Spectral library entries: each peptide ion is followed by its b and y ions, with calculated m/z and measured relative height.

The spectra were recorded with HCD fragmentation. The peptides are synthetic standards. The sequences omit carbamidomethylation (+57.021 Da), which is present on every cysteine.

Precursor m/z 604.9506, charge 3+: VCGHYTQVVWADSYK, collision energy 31
147.113 11 y1
199.108 1 y3^2+
260.106 3 b2
309.129 1 b5^2+
310.176 9 y2
359.652 3 b6^2+
385.179 3 y6^2+
397.208 21 y3
423.682 22 b7^2+
434.714 1 y7^2+
454.187 9 b4
473.216 6 b8^2+
512.235 19 y4
583.272 45 y5
615.790 2 b10^2+
617.250 11 b5
651.308 1 b11^2+
718.298 11 b6
748.862 1 y12^2+
752.338 2 b13^2+
769.352 100 y6
777.373 2 y13^2+
846.356 54 b7
857.388 6 y14^2+
868.420 37 y7
945.425 38 b8
967.488 8 y8
1044.493 8 b9
1095.547 1 y9
1196.595 3 y10
1301.609 1 b11
1359.658 2 y11

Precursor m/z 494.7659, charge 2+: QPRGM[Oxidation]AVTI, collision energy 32
132.102 35 y1
233.150 100 y2
293.642 2 b5^2+
329.160 5 b6^2+
378.695 3 b7^2+
429.219 12 b8^2+
586.277 5 b5
657.314 34 b6
756.382 53 b7
857.430 17 b8
860.466 1 y8

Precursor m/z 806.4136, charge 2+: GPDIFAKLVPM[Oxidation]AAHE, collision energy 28
148.060 2 y1
155.081 3 b2
270.108 31 b3
285.119 63 y2
356.156 12 y3
383.193 16 b4
427.194 8 y4
506.268 1 y9^2+
530.261 15 b5
541.787 2 y10^2+
574.229 2 y5
593.320 1 b11^2+
601.298 20 b6
615.321 11 y11^2+
628.839 3 b12^2+
664.358 2 b13^2+
671.282 100 y6
671.863 16 y12^2+
729.393 14 b7
732.887 25 b14^2+
770.350 29 y7
777.903 2 y14^2+
842.477 29 b8
883.434 29 y8
941.545 61 b9
1011.529 19 y9
1038.598 1 b10
1082.566 22 y10
1185.634 2 b11
1229.635 19 y11
1256.671 3 b12
1327.708 17 b13
1342.719 1 y12
1457.746 1 y13

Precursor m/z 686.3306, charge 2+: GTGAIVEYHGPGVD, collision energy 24
134.045 2 y1
159.076 7 b2
216.098 5 b3
233.113 3 y2
287.135 63 b4
387.187 4 y4
400.219 40 b5
444.209 10 y5
486.725 5 y9^2+
499.287 12 b6
543.267 5 y10^2+
570.278 4 b12^2+
578.785 1 y11^2+
581.268 12 y6
607.296 4 y12^2+
619.812 15 b13^2+
628.330 6 b7
657.820 2 y13^2+
744.331 27 y7
791.393 1 b8
873.374 52 y8
928.452 3 b9
972.442 100 y9
985.474 2 b10
1085.526 33 y10
1139.548 2 b12
1156.563 3 y11
1213.585 8 y12

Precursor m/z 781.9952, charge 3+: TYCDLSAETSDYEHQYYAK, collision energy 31
147.113 56 y1
218.150 48 y2
265.118 75 b2
381.213 37 y3
544.277 53 y4
652.283 22 y10^2+
672.335 22 y5
702.807 37 y11^2+
767.328 22 y12^2+
802.847 21 y13^2+
809.394 60 y6
846.363 100 y14^2+
902.905 47 y15^2+
938.437 21 y7
1040.434 55 y17^2+
1101.500 17 y8
1216.527 20 y9
1303.559 59 y10
1404.607 62 y11
1533.649 19 y12

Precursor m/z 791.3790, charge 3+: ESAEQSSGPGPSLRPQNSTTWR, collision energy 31
175.119 8 y1
217.082 5 b2
288.119 8 b3
361.198 1 y2
417.162 6 b4
462.246 1 y3
545.220 2 b5
563.294 1 y4
573.294 9 y9^2+
629.836 4 y10^2+
650.326 2 y5
673.352 4 y11^2+
721.879 19 y12^2+
750.389 12 y13^2+
764.369 1 y6
798.916 72 y14^2+
827.426 67 y15^2+
870.942 65 y16^2+
914.458 100 y17^2+
978.488 48 y18^2+
989.480 10 y8
1043.009 16 y19^2+
1078.528 7 y20^2+
1122.044 1 y21^2+

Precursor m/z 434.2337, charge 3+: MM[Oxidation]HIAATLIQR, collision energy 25
175.119 9 y1
208.634 9 y3^2+
265.117 4 b4^2+
265.176 7 y4^2+
279.083 1 b2
300.635 9 b5^2+
303.178 37 y2
315.700 3 y5^2+
336.154 5 b6^2+
386.678 8 b7^2+
416.142 18 b3
416.262 100 y3
443.220 1 b8^2+
511.809 1 y9^2+
529.226 14 b4
529.346 47 y4
585.327 6 y10^2+
600.263 17 b5
630.393 24 y5
671.300 20 b6
701.430 20 y6
772.348 17 b7
772.468 4 y7
885.432 3 b8